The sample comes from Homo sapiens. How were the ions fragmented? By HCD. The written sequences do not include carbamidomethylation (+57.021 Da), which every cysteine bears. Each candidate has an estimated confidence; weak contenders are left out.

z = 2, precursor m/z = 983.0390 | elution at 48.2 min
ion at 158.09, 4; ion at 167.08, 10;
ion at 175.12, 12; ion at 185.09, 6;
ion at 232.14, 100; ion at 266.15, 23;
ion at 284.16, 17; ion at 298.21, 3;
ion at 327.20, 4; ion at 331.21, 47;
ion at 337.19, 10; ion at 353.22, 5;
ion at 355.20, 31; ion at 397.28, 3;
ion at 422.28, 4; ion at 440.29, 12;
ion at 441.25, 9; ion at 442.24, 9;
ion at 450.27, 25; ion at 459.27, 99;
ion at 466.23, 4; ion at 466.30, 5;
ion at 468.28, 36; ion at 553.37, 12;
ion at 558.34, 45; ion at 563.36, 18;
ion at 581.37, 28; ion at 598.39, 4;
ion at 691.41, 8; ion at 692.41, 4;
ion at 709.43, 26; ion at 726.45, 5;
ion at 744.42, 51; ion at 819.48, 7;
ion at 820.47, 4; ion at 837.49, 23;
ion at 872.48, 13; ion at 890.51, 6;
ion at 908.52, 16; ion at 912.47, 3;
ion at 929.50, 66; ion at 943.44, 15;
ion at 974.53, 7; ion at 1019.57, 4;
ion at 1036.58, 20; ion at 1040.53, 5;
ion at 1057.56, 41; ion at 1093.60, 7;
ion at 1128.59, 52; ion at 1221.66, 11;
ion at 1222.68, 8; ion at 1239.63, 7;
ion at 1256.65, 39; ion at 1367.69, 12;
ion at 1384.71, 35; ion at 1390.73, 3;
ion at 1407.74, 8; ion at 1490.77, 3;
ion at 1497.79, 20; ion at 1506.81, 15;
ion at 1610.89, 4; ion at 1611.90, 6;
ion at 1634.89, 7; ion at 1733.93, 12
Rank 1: PSVALLQQAQGQWVQVGR - 0.99
Mods: none
Monoisotopic mass: 1964.0592 Da
Explained intensity: 94%
Bonds covered: 16 of 17
Order not shown by the fragments: P1-S2
Assigned peaks: 175.12 y1, 232.14 y2, 331.21 y3, 459.27 y4, 558.34 y5, 744.42 y6, 872.48 y7, 929.50 y8, 1057.56 y9, 1128.59 y10, 1256.65 y11, 1384.71 y12, 1497.79 y13, 1610.89 y14, 185.09 b2, 284.16 b3, 355.20 b4, 468.28 b5, 581.37 b6, 709.43 b7, 837.49 b8, 908.52 b9, 1036.58 b10, 1093.60 b11, 1221.66 b12, 1407.74 b13, 1506.81 b14, 1733.93 b16, 158.09 y1-17, 442.24 y4-17, 912.47 y8-17, 1040.53 y9-17, 1239.63 y11-17, 1367.69 y12-17, 167.08 b2-18, 266.15 b3-18, 337.19 b4-18, 450.27 b5-18, 563.36 b6-18, 691.41 b7-18, 692.41 b7-17, 819.48 b8-18, 820.47 b8-17, 890.51 b9-18, 1390.73 b13-17, 327.20 a4, 440.29 a5, 553.37 a6, 974.53 precursor-17^2, 298.21 internal ALL, 397.28 internal VALL, 1611.90 y14 iso1